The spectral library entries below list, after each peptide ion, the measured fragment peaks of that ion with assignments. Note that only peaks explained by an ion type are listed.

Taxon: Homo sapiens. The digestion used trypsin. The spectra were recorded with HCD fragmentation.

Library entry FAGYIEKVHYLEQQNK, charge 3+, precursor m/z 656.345
- 110.07;58 <H immonium>
- 120.08;999 <F immonium>
- 129.10;255 <y1-18>
- 136.08;144 <Y immonium>
- 147.11;55 <y1>
- 191.12;520 <a2>
- 219.12;263 <b2>
- 261.16;43 <y2>
- 276.14;154 <b3>
- 292.13;49 <int(AGY)>
- 334.18;48 <int(GYI)>
- 523.28;62 <b9^2>
- 583.64;52 <y14^3>
- 604.81;59 <b10^2>
- 607.32;56 <y15^3>
- 629.29;54 <y5-17>
- 646.32;156 <y5>
- 699.37;49 <y11-18^2>
- 708.37;176 <y11^2>
- 759.41;123 <y6>
- 764.91;211 <y12^2>
- 846.44;183 <y13^2>
- 866.44;134 <y14-17^2>
- 874.96;705 <y14^2>
- 910.48;249 <y15^2>
- 922.47;180 <y7>
- 1059.54;284 <y8>
- 1158.60;54 <y9>
- 1286.70;66 <y10>
Probability correct: 0.99

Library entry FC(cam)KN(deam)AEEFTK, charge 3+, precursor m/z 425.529
- 102.06;142 <E immonium>
- 120.08;999 <F immonium>
- 129.10;430 <y1-18>
- 130.09;179 <y1-17>
- 133.04;41 <C(cam) immonium>
- 147.11;280 <y1>
- 248.16;140 <y2>
- 267.11;47 <b4-18^2>
- 276.12;107 <b4^2>
- 289.14;52 <int(C(cam)K)>
- 308.11;107 <b2>
- 395.23;151 <y3>
- 404.16;67 <int(C(cam)KN(deam))>
- 506.27;76 <y4-18>
- 524.28;122 <y4>
- 555.25;55 <y9-18^2>
- 564.26;130 <y9^2>
- 635.30;49 <y5-18>
- 653.31;94 <y5>
- 724.35;142 <y6>
- 839.38;143 <y7>
Probability correct: 0.99

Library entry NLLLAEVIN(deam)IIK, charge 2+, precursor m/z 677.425
- 102.06;50 <E immonium>
- 129.10;95 <y1-18>
- 130.09;52 <y1-17>
- 147.11;150 <y1>
- 185.13;97 <int(LA)>
- 185.16;53 <int(VI-28)>
- 199.18;231 <int(LL-28)>
- 200.14;999 <a2>
- 201.12;189 <int(EV-28)>
- 213.16;50 <int(VI)>
- 227.18;158 <int(LL)>
- 228.13;679 <b2>
- 229.12;135 <int(EV)>
- 260.20;85 <y2>
- 300.15;46 <int(AEV)>
- 313.22;166 <a3>
- 341.22;705 <b3>
- 342.20;52 <int(EVI)>
- 373.28;85 <y3>
- 413.24;109 <int(LAEV)>
- 454.31;55 <b4>
- 488.31;120 <y4>
- 601.39;127 <y5>
- 700.46;100 <y6>
- 829.49;277 <y7>
- 900.55;598 <y8>
- 1013.63;656 <y9>
- 1126.71;419 <y10>
Probability correct: 0.99

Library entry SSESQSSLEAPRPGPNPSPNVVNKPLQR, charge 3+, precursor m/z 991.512
- 102.06;218 <E immonium>
- 147.08;143 <a2>
- 157.06;169 <b2-18>
- 175.07;173 <b2>
- 175.12;156 <y1>
- 198.09;46 <int(SQ-18)>
- 199.07;172 <int(SE-18)>
- 212.10;40 <int(PN)>
- 216.10;169 <int(SQ)>
- 217.08;151 <int(SE)>
- 286.10;342 <b3-18>
- 303.13;105 <int(SQS)>
- 304.11;243 <b3>
- 311.17;43 <int(PNV)>
- 327.13;116 <int(ESQ-18)>
- 345.14;42 <int(ESQ)>
- 373.13;140 <b4-18>
- 391.15;170 <b4>
- 501.19;112 <b5-18>
- 513.31;278 <y4>
- 519.20;126 <b5>
- 582.85;287 <y10^2>
- 606.23;100 <b6>
- 641.41;40 <y5>
- 674.88;129 <y12^2>
- 755.45;190 <y6>
- 788.33;91 <b8-18>
- 854.51;205 <y7>
- 857.47;133 <y16^2>
- 975.52;87 <y18-17^2>
- 984.05;930 <y18^2>
- 985.52;83 <precursor-18^3>
- 985.83;43 <precursor-17^3>
- 1011.04;102 <y19-17^2>
- 1019.57;999 <y19^2>
- 1075.07;46 <y20-18^2>
- 1075.59;145 <y20-17^2>
- 1084.09;915 <y20^2>
- 1140.64;486 <y21^2>
- 1164.69;377 <y10>
- 1175.62;121 <y22-17^2>
- 1184.15;748 <y22^2>
- 1219.16;156 <y23-17^2>
- 1227.67;951 <y23^2>
- 1251.72;39 <y11>
- 1283.19;150 <y24-17^2>
- 1291.71;179 <y24^2>
- 1335.22;226 <y25^2>
- 1348.76;102 <y12>
Probability correct: 0.99

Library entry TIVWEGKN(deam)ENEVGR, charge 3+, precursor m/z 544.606
- 102.06;82 <E immonium>
- 159.09;73 <W immonium>
- 175.12;117 <y1>
- 186.12;74 <int(GK)>
- 187.14;999 <a2>
- 215.14;378 <b2>
- 232.14;56 <y2>
- 258.16;87 <int(VW-28)>
- 286.15;119 <int(VW)>
- 331.21;70 <y3>
- 502.24;94 <y9^2>
- 557.76;84 <y10-18^2>
- 566.77;100 <y10^2>
- 574.30;69 <y5>
- 651.29;65 <y11-17^2>
- 659.80;203 <y11^2>
- 703.34;136 <y6>
- 709.34;247 <y12^2>
- 709.84;267 <y12^2+i>
- 818.36;273 <y7>
- 1003.49;92 <y9>
- 1132.53;73 <y10>
Probability correct: 0.99